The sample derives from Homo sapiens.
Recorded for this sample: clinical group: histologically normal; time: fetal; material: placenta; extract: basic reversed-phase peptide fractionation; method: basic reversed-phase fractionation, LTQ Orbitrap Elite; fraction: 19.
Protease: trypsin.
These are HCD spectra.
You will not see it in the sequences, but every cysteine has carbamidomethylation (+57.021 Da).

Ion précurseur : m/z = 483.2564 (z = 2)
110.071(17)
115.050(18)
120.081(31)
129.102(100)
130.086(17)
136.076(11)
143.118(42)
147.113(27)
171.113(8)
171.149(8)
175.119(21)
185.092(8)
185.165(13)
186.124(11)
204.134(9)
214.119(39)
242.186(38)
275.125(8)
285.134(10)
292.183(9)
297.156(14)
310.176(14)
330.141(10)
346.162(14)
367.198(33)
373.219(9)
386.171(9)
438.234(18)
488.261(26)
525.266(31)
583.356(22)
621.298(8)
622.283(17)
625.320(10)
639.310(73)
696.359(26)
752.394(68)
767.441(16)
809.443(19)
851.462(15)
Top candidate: [Carbamyl]-AVINSAGYK - 0.99
Modifications: carbamylation on the N-terminus; Formula: C42H68N12O14; Calculated mass: 964.4978 Da; Precursor error: +0.5 ppm; Share of listed intensity explained: 57%; Cleavages seen: 8 of 8; Organism: Homo sapiens; Residues the ladder does not order: none
Peak annotations:
110.071(17) (none)
115.050(18) (b1)
120.081(31) (none)
129.102(100) (y1-H2O)
130.086(17) (y1-NH3)
136.076(11) (immonium Y)
143.118(42) (none)
147.113(27) (y1)
171.113(8) (none)
171.149(8) (none)
175.119(21) (none)
185.092(8) (none)
185.165(13) (none)
186.124(11) (a2)
204.134(9) (none)
214.119(39) (b2)
242.186(38) (none)
275.125(8) (none)
285.134(10) (none)
292.183(9) (none)
297.156(14) (none)
310.176(14) (y2)
330.141(10) (int(NSAG))
346.162(14) (none)
367.198(33) (y3)
373.219(9) (none)
386.171(9) (none)
438.234(18) (y4)
488.261(26) (none)
525.266(31) (y5)
583.356(22) (none)
621.298(8) (y6-H2O)
622.283(17) (y6-NH3)
625.320(10) (none)
639.310(73) (y6)
696.359(26) (none)
752.394(68) (y7)
767.441(16) (none)
809.443(19) (none)
851.462(15) (y8)